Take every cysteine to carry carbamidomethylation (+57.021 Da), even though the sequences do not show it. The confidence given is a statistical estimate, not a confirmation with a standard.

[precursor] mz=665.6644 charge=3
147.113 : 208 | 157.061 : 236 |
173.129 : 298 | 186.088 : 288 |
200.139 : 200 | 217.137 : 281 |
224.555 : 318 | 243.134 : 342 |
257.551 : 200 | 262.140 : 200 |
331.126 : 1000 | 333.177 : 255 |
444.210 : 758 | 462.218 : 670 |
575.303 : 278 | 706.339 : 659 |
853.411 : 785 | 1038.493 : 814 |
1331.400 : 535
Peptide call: SDQLLEATVGQFMIEADK
Conf.: confident
Competing matches: none
Modified residues: none
Share of listed intensity explained: 75%
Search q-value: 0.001
From protein: Cyclic di-AMP receptor B (darB, O31698)
Protein positions: 6-23
Neutral mass: 1993.971 Da
Cleavage: one end was not made by the enzyme
Residues whose order the peaks leave open: S1-Q3, L5-V9, G10-Q11
Labelled peaks: 147.113 is y(1), 186.088 is int GQ, 243.134 is int LE, 262.140 is y(2), 331.126 is b(3), 333.177 is y(3), 444.210 is b(4), 462.218 is y(4), 575.303 is y(5), 706.339 is y(6), 853.411 is y(7), 1038.493 is y(9)

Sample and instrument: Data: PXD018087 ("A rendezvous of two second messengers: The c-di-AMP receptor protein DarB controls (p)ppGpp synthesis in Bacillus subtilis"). The sample material stems from Bacillus subtilis subsp. subtilis str. 168. Digestion protease: trypsin. Fragmentation type: HCD.